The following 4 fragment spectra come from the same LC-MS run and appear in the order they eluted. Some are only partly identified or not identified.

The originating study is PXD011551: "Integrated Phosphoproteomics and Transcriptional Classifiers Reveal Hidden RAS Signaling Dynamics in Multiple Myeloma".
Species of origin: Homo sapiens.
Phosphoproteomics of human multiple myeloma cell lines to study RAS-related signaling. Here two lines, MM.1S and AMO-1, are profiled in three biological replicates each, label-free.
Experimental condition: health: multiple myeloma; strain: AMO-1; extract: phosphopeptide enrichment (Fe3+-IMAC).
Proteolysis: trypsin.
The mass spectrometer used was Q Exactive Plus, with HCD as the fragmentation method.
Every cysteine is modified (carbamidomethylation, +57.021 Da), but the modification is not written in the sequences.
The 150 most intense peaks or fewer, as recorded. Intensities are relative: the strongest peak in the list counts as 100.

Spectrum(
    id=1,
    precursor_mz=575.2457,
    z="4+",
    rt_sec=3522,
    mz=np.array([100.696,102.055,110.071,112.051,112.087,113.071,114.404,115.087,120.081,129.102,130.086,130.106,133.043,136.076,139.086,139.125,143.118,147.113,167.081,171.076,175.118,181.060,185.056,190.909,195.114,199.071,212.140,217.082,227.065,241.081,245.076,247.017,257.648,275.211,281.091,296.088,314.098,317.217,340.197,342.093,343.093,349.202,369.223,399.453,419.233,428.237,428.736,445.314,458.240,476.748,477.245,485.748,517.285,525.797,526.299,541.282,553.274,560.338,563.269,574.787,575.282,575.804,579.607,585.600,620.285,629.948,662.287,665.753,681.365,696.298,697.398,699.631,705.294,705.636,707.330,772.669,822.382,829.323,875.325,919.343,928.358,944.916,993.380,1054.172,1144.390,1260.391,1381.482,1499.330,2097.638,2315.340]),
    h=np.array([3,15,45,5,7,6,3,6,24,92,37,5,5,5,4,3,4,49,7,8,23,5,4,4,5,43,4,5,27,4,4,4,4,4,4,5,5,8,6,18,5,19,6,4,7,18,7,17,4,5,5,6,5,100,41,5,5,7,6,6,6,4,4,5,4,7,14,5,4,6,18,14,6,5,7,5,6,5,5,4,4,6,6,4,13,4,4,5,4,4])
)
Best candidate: IS[Phospho]EDETERN[Deamidated]GDDGTHDKGLK at M+1
How sure: strong
Modified residues: phosphorylation on S2 and deamidation on N9; Formula: C88H142N27O43P; Explained intensity: 40%; Order not fixed by the main ion series: I1-S2, D4-E5, T6-D11, G13-T14, G18-L19
Assigned peaks: E immonium 102.055 | H immonium 110.071 | R-NH3 immonium 112.087 | y1-H2O 129.102 | y1-NH3 130.086 | y1-H2O iso1 130.106 | y1 147.113 | b2 281.091 | y3 317.217 | y6-H2O 2+ 340.197 | y6 2+ 349.202 | y8-H2O 2+ 419.233 | y8 2+ 428.237 | y8 2+ iso1 428.736 | y4 445.314 | y9-H2O 2+ 476.748 | y9-H2O 2+ iso1 477.245 | y9 2+ 485.748 | y5 560.338 | y12-H2O 2+ 620.285 | y17 3+ 629.948 | y6 697.398 | y15 2+ 822.382

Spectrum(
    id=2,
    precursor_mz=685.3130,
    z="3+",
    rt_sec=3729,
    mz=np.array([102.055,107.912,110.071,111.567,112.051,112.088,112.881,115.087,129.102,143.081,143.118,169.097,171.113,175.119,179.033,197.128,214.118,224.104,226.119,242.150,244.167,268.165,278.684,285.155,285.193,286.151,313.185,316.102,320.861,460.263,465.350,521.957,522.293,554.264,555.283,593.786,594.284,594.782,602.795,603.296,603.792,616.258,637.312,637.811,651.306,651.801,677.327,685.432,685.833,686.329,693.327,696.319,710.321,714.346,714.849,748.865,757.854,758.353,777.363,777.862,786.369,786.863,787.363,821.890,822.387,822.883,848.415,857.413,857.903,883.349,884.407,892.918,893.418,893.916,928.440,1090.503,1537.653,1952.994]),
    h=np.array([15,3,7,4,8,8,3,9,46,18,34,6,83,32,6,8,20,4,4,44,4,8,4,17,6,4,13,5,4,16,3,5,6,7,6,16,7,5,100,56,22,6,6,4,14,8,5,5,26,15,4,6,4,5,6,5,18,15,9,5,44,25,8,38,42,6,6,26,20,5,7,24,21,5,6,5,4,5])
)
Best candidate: VAAAAGSGPS[Phospho]PPGSPGHDRER at M+1
How sure: very strong
Modified residues: phosphorylation on S10; Formula: C81H130N29O32P; Explained intensity: 70%; Order not fixed by the main ion series: V1-A2, A5-S10, P12-D18, R19-E20
Assigned peaks: E immonium 102.055 | H immonium 110.071 | R-NH3 immonium 112.088 | internal-AA-CO 115.087 | internal-AA 143.081 | a2 143.118 | b2 171.113 | y1 175.119 | internal-AAA 214.118 | b3 242.150 | internal-AAAA 285.155 | a4 285.193 | y2-H2O 286.151 | b4 313.185 | y3 460.263 | y10 2+ 554.264 | y11-H2O 2+ 593.786 | y11-H2O 2+ iso1 594.284 | y11-H2O 2+ iso2 594.782 | y11 2+ 602.795 | y11 2+ iso1 603.296 | y11 2+ iso2 603.792 | y14-H3PO4 2+ 714.346 | y14-H3PO4 2+ iso1 714.849 | y15-H3PO4 2+ 757.854 | y15-H3PO4 2+ iso1 758.353 | y16-H3PO4 2+ 786.369 | y17-H3PO4 2+ 821.890 | y17-H3PO4 2+ iso1 822.387 | y17-H3PO4 2+ iso2 822.883 | y18-H3PO4 2+ 857.413 | y19-H3PO4 2+ 892.918 | y19-H3PO4 2+ iso1 893.418 | y19-H3PO4 2+ iso2 893.916 | y20-H3PO4 2+ 928.440 | y10-NH3 1090.503

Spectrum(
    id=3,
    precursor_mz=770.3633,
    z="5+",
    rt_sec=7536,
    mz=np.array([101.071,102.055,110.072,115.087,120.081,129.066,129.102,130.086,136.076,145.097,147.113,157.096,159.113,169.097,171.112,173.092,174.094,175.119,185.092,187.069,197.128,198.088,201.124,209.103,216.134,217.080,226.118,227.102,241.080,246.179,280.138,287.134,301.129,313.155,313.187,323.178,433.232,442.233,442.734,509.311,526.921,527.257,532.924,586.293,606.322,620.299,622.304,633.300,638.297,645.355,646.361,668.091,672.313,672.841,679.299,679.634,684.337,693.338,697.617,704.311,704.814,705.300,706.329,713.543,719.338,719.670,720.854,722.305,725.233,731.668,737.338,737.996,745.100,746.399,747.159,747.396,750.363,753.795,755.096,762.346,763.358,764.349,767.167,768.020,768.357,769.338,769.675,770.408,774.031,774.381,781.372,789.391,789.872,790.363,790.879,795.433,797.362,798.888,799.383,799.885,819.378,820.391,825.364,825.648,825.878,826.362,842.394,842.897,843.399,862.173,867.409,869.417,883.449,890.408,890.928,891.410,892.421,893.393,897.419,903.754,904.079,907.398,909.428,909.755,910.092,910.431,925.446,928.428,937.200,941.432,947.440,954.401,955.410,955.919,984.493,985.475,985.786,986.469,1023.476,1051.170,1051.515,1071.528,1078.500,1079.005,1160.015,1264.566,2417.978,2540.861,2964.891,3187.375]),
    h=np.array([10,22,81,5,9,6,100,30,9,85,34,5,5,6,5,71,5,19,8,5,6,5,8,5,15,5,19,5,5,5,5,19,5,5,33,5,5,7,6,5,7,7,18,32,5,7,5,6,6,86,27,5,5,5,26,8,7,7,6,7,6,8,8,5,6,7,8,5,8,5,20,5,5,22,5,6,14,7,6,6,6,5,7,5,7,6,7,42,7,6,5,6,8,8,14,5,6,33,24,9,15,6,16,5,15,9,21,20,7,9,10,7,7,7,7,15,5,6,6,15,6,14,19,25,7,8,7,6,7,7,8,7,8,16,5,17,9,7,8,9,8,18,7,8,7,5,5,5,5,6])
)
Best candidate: TANPS[Phospho]KTIDLGAAAHYTGDKASPDQNASTHTPQSSVK at M+1
How sure: weak
Alternatives: TANPSKT[Phospho]IDLGAAAHYTGDKASPDQNASTHTPQSSVK at M+1 - very weak
The site of the modification is ambiguous.
Assigned peaks (first sequence): Q immonium 101.071 | H immonium 110.072 | internal-GA 129.066 | y1-H2O 129.102 | y1-NH3 130.086 | Y immonium 136.076 | a2 145.097 | y1 147.113 | internal-SP-CO 157.096 | internal-LG 171.112 | b2 173.092 | b2 iso1 174.094 | internal-SP 185.092 | internal-AH 209.103 | internal-PQ 226.118 | y2 246.179 | internal-AAH 280.138 | b3 287.134 | internal-HY 301.129 | internal-LGAA 313.187 | y6 2+ 323.178 | y8-H2O 2+ 433.232 | y8 2+ 442.233 | y8 2+ iso1 442.734 | y15 3+ 532.924 | y12-NH3 2+ 620.299 | y6 645.355 | y6 iso1 646.361 | y13-NH3 2+ 684.337 | y21 3+ 719.338 | y21 3+ iso1 719.670 | internal-PS[Phospho]KTID 722.305 | y7 746.399 | y7 iso1 747.396 | y14 2+ 750.363 | y15-H2O 2+ 789.872 | y15-NH3 2+ 790.363 | b8-H3PO4 795.433 | y15 2+ 798.888 | y15 2+ iso1 799.383 | y15 2+ iso2 799.885 | y23 3+ 819.378 | y16 2+ 842.394 | y16 2+ iso1 842.897 | y16 2+ iso2 843.399 | y17-NH3 2+ 869.417 | y8 883.449 | y26 3+ 890.408 | b8 893.393 | y27 3+ 909.428 | y27 3+ iso1 909.755 | y27 3+ iso2 910.092 | y27 3+ iso3 910.431 | b18 2+ 925.446 | y9 984.493 | y29 3+ 985.475 | y10 1071.528 | y21 2+ 1078.500 | y21 2+ iso1 1079.005

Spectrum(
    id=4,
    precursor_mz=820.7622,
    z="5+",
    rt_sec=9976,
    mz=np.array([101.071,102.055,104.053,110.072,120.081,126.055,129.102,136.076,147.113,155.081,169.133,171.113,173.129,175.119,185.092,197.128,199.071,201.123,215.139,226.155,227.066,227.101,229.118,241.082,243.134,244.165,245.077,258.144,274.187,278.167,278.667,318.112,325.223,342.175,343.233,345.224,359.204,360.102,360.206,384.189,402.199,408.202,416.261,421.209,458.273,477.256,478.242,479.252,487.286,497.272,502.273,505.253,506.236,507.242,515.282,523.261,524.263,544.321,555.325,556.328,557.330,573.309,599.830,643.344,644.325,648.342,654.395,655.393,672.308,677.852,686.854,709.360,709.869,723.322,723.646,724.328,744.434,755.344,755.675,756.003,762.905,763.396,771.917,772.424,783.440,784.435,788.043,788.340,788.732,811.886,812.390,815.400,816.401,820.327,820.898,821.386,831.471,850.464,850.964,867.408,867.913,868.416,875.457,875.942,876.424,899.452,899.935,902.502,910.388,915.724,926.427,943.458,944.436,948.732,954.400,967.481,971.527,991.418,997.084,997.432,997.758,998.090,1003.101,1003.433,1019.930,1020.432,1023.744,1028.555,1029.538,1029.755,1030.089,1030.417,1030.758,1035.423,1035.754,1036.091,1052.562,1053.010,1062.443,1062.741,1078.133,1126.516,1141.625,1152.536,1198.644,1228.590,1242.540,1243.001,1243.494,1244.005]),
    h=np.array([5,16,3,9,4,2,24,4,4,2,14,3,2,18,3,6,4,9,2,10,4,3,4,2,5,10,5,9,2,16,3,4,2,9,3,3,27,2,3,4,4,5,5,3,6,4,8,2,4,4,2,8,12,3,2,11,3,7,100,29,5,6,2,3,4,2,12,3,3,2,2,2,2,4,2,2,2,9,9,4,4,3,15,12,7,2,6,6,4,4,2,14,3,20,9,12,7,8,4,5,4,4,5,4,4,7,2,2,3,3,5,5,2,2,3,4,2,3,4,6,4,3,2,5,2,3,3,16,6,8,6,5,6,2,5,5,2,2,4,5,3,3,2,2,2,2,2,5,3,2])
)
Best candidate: QSLGHPPPEPGPDRVADAKGDS[Phospho]ES[Phospho]EEDEDLEVPVPSR at M+2
How sure: strong
Modified residues: phosphorylation on S22 and phosphorylation on S24; Formula: C165H259N47O71P2; Explained intensity: 43%; Order not fixed by the main ion series: Q1-H5, P6-E9, P10-D17, A18-E28, D29-L30, P35-S36
Assigned peaks: a1 101.071 | E immonium 102.055 | H immonium 110.072 | y1 175.119 | b2-NH3 199.071 | internal-SLG 258.144 | y5 2+ 278.167 | y5 2+ iso1 278.667 | y3-NH3 342.175 | y3 359.204 | internal-DED 360.102 | y3 iso1 360.206 | internal-PPPE 421.209 | y4 458.273 | y9-H2O 2+ 497.272 | b5-H2O 505.253 | b5-NH3 506.236 | b5-NH3 iso1 507.242 | b5 523.261 | b5 iso1 524.263 | y5 555.325 | y5 iso1 556.328 | y5 iso2 557.330 | y6 654.395 | y6 iso1 655.393 | y7 783.440 | b17-NH3 2+ 867.408 | b17-NH3 2+ iso1 867.913 | b17-NH3 2+ iso2 868.416 | b17 2+ 875.942 | b9-NH3 926.427 | b9 943.458 | b28 3+ 1029.755 | b28 3+ iso1 1030.089 | b28 3+ iso2 1030.417 | b28 3+ iso3 1030.758 | b21-NH3 2+ 1053.010